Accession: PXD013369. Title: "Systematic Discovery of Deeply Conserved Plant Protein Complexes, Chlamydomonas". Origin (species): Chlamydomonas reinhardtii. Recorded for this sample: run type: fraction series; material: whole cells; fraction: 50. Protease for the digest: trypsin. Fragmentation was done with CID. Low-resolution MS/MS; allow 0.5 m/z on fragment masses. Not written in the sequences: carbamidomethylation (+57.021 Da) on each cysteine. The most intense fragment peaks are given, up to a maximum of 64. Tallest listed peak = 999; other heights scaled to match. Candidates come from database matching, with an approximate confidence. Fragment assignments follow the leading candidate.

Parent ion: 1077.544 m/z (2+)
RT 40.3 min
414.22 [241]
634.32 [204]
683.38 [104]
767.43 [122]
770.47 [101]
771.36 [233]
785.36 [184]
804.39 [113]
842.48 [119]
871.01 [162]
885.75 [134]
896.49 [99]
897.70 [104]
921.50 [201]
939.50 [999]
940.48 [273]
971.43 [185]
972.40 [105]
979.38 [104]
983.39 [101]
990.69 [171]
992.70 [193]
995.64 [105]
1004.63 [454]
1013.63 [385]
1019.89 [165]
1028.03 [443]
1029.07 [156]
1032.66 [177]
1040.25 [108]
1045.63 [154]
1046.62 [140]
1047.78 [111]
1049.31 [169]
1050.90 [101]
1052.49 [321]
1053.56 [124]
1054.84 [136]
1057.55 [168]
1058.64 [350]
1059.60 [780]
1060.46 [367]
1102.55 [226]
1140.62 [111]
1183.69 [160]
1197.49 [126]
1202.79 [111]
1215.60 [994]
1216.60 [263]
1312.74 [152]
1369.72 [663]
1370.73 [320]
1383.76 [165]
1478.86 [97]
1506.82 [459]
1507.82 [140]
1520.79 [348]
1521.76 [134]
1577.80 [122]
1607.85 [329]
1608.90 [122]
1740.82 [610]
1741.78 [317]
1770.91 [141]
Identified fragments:
414.22 → y4
634.32 → y6
771.36 → y7
939.50 → y9
1052.49 → y10
1183.69 → y11
1312.74 → y12
1369.72 → y13
1506.82 → y14
1607.85 → y15
804.39 → y15 2+
1770.91 → y16
992.70 → y18 2+
1049.31 → y19 2+
785.36 → b7
971.43 → b9
1102.55 → b10
1215.60 → b11
1383.76 → b13
1520.79 → b14
1577.80 → b15
1740.82 → b16
871.01 → b16 2+
1004.63 → b19 2+
921.50 → y9-H2O
767.43 → b7-H2O
1197.49 → b11-H2O
842.48 → y8 or b8
940.48 → y9 13C
972.40 → b9 13C
1053.56 → y10 13C
1216.60 → b11 13C
1370.73 → y13 13C
1507.82 → y14 13C
1521.76 → b14 13C
1608.90 → y15 13C
1741.78 → b16 13C
Rank 1: GINVYTHGEMLPAHGYPGLK [almost certain]
Modified residues: none; Chemical formula: C98H148N26O27S; Calculated monoisotopic mass: 2153.0728 Da; Share of listed intensity explained: 67%; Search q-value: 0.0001; Order not fixed by the main ion series: N3-V4, P12-A13, P17-L19